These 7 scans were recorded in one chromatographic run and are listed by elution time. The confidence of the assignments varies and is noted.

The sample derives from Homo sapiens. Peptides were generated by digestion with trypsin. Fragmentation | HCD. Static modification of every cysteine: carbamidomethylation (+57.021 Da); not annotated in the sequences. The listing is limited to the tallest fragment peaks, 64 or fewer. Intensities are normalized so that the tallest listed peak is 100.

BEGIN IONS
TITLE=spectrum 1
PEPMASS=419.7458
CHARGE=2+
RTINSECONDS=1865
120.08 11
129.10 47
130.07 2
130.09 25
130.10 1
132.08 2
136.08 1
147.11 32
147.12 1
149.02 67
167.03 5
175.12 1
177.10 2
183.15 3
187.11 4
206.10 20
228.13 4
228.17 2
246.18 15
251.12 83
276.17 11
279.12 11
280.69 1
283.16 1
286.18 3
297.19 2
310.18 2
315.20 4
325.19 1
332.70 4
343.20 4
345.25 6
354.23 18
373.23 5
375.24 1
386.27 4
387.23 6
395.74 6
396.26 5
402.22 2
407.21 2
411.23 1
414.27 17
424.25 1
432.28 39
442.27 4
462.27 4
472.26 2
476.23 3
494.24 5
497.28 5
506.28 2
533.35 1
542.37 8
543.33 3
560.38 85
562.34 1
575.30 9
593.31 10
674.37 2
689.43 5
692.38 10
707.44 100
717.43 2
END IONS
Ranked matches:
- MFKSVVK (prob. 0.99)
Molecular formula: C39H67N9O9S
Precursor mass error: -1.4 ppm
Backbone bonds with an ion: 6 of 6
Precursor neutral mass: 837.477 Da
Assignments: 120.08 F immonium, 129.10 y1-H2O, 130.09 y1-NH3, 147.11 y1, 187.11 int(SV), 228.17 y2-H2O, 246.18 y2, 251.12 a2, 276.17 int(FK), 279.12 b2, 280.69 y5++, 286.18 int(SVV), 297.19 int(KSV-H2O), 315.20 int(KSV), 345.25 y3, 354.23 y6++, 407.21 b3, 411.23 p-NH3++, 414.27 y4-H2O, 432.28 y4, 462.27 int(FKSV), 476.23 b4-H2O, 494.24 b4, 542.37 y5-H2O, 560.38 y5, 575.30 b5-H2O, 593.31 b5, 674.37 b6-H2O, 689.43 y6-H2O, 692.38 b6, 707.44 y6

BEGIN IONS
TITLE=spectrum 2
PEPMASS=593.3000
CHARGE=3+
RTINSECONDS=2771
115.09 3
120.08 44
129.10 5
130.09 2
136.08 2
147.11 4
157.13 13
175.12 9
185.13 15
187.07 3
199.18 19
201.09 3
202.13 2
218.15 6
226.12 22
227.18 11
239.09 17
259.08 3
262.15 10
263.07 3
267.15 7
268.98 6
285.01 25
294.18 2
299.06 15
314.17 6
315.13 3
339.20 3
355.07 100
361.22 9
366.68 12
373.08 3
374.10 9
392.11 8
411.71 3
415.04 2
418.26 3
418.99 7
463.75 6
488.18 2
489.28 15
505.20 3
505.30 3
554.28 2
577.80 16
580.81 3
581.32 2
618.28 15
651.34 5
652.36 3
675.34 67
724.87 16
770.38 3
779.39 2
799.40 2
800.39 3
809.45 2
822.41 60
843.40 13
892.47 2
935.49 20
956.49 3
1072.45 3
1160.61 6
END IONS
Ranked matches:
- LLEDM[Oxidation]PQIFGEQVSR (prob. 0.90)
Molecular formula: C77H124N20O26S
Precursor mass error: +3.7 ppm
Backbone bonds with an ion: 9 of 14
Precursor neutral mass: 1776.878 Da
Assignments: 120.08 F immonium, 175.12 y1, 187.07 int(GE), 199.18 a2, 226.12 int(PQ), 227.18 b2, 262.15 y2, 263.07 int(DM[Oxidation]), 315.13 int(GEQ), 339.20 int(PQI), 361.22 y3, 374.10 int(EDM[Oxidation]-H2O), 392.11 int(EDM[Oxidation]), 411.71 y7++, 488.18 int(DM[Oxidation]PQ), 489.28 y4, 505.20 int(LEDM[Oxidation]), 554.28 b5-CH4SO, 580.81 y10++, 618.28 b5, 651.34 b6-CH4SO, 675.34 y6, 779.39 b7-CH4SO, 822.41 y7, 843.40 b7, 935.49 y8, 956.49 b8, 1160.61 y10

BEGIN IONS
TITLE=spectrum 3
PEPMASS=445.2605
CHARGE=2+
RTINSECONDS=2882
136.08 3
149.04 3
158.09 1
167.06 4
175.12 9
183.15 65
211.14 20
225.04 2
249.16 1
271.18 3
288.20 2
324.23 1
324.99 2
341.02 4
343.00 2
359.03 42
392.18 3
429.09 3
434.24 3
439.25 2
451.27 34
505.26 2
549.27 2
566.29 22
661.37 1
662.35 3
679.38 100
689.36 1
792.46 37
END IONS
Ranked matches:
- PILDYLR (prob. 0.99)
Molecular formula: C42H68N10O11
Precursor mass error: -0.5 ppm
Backbone bonds with an ion: 6 of 6
Precursor neutral mass: 888.506 Da
Assignments: 136.08 Y immonium, 158.09 y1-NH3, 175.12 y1, 183.15 a2, 211.14 b2, 271.18 y2-NH3, 288.20 y2, 324.23 b3, 392.18 int(LDY), 434.24 y3-NH3, 439.25 b4, 451.27 y3, 505.26 int(ILDY), 549.27 y4-NH3, 566.29 y4, 661.37 y5-H2O, 662.35 y5-NH3, 679.38 y5, 792.46 y6

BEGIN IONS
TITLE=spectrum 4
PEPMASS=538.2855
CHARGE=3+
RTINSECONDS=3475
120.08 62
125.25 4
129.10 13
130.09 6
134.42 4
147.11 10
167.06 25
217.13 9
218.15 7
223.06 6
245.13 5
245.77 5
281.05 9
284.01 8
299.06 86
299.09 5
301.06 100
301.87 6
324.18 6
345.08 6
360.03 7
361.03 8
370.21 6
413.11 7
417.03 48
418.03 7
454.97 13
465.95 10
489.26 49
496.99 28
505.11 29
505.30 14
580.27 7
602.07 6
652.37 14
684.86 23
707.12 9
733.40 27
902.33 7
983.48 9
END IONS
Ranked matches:
- FPGSKLAEMFSSLAK (prob. 0.99)
Molecular formula: C74H117N17O21S
Precursor mass error: +1.0 ppm
Backbone bonds with an ion: 7 of 14
Precursor neutral mass: 1611.835 Da
Assignments: 120.08 F immonium, 129.10 y1-H2O, 130.09 y1-NH3, 147.11 y1, 217.13 a2, 218.15 y2, 245.13 b2, 489.26 y14+++, 505.30 y5, 652.37 y6, 684.86 y13++, 733.40 y14++, 983.48 y9

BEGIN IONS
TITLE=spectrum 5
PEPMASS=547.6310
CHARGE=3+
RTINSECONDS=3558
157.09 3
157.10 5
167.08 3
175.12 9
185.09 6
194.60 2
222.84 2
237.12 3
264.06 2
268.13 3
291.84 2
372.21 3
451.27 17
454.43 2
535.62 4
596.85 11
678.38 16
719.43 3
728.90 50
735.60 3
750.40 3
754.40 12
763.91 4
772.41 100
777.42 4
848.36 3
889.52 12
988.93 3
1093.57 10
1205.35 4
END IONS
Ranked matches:
- PSTYFRPILDYLR (prob. 0.99)
Molecular formula: C78H117N19O20
Precursor mass error: -0.6 ppm
Backbone bonds with an ion: 7 of 12
Precursor neutral mass: 1639.871 Da
Assignments: 157.10 a2, 167.08 b2-H2O, 175.12 y1, 185.09 b2, 268.13 b3-H2O, 451.27 y3, 596.85 y9++, 678.38 y10++, 728.90 y11++, 763.91 y12-NH3++, 772.41 y12++, 889.52 y7

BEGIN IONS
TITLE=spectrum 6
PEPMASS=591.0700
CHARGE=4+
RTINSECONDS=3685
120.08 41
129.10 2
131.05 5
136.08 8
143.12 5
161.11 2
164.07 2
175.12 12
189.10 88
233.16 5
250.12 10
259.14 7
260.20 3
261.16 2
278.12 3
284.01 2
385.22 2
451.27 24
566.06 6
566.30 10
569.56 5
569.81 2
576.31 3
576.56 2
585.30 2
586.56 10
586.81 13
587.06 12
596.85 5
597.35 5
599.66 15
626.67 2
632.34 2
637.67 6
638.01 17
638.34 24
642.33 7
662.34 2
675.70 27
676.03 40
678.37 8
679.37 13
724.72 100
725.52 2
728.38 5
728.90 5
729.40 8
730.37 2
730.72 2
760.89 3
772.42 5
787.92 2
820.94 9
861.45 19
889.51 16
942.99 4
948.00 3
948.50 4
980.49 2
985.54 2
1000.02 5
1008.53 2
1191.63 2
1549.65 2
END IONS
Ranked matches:
- [Acetyl]-FFIDRPSTYFRPILDYLR (prob. 0.90)
Molecular formula: C114H165N27O28
Precursor mass error: +8.1 ppm
Backbone bonds with an ion: 14 of 17
Precursor neutral mass: 2360.251 Da
Assignments: 120.08 F immonium, 136.08 Y immonium, 175.12 y1, 233.16 int(FI-CO), 261.16 int(FI), 385.22 int(IDR), 451.27 y3, 566.30 y4, 586.56 p-H2O++++, 586.81 p-NH3++++, 587.06 p-NH3++++ isotope, 596.85 y9++, 597.35 y9++ isotope, 599.66 y14+++, 637.67 b15+++, 638.01 y15+++, 638.34 y15+++ isotope, 662.34 y5-NH3, 675.70 y16+++, 676.03 y16+++ isotope, 678.37 y10++, 679.37 y5, 724.72 y17+++, 728.90 y11++, 772.42 y12++, 820.94 y13++, 889.51 y7, 948.00 y15-NH3++, 948.50 y15-NH3++ isotope

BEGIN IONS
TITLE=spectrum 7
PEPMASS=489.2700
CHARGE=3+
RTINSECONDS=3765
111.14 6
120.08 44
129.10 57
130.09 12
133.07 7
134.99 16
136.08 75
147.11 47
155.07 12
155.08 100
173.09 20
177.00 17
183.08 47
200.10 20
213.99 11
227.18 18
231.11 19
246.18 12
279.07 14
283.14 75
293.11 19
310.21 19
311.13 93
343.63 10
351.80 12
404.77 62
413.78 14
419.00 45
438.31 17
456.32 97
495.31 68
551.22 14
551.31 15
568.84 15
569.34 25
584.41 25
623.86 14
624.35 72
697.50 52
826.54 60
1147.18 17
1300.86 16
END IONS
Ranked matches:
- EAQFYEIKPLVK picked at isotope +1 (prob. 0.55)
- EAQ[Deamidated]FYEIKPLVK (prob. 0.35)
Either deamidation, or the instrument picked a heavier isotope.
Precursor neutral mass: 1464.788 Da (M+1 peak)
Assignments, taking the likeliest candidate: 120.08 F immonium, 129.10 y1-H2O, 130.09 y1-NH3, 136.08 Y immonium, 147.11 y1, 173.09 a2, 183.08 b2-H2O, 200.10 int(AQ), 246.18 y2, 293.11 int(YE), 310.21 int(PLV), 311.13 b3-H2O, 404.77 y7-H2O++, 413.78 y7++, 438.31 y4-H2O, 456.32 y4, 495.31 y8++, 568.84 y9++, 569.34 y9++ isotope, 584.41 y5, 623.86 y10-H2O++, 624.35 y10-NH3++, 697.50 y6, 826.54 y7